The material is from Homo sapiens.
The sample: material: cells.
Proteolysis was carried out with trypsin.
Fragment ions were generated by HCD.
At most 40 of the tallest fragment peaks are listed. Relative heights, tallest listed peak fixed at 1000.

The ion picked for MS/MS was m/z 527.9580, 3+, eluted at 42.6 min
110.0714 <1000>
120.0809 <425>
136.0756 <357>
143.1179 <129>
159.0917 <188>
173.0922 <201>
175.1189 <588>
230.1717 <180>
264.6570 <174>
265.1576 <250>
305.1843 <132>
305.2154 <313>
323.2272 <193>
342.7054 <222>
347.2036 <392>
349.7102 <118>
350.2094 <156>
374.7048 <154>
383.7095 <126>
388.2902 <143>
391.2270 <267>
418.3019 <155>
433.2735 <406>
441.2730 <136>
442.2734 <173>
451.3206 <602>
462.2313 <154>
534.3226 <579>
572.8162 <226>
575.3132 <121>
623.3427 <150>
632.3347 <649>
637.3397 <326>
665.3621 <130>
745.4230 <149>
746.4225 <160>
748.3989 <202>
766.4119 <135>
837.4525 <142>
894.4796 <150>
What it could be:
1. (+304.21)-QTMTALGIDTAR - 0.99
Intensity explained: 38% | Source protein: Integrin alpha-1 (ITGA1, P56199) | Organism: Homo sapiens | Measured neutral mass: 1580.852 Da
Peak identities:
632.3347: y(6)
175.1189: y(1)
534.3226: b(2)
433.2735: b(1)
347.2036: y(3)
305.2154: tag ion
748.3989: b(4)-18
462.2313: y(4)
745.4230: y(7)
837.4525: b(5)
766.4119: b(4)
665.3621: b(3)
575.3132: y(5)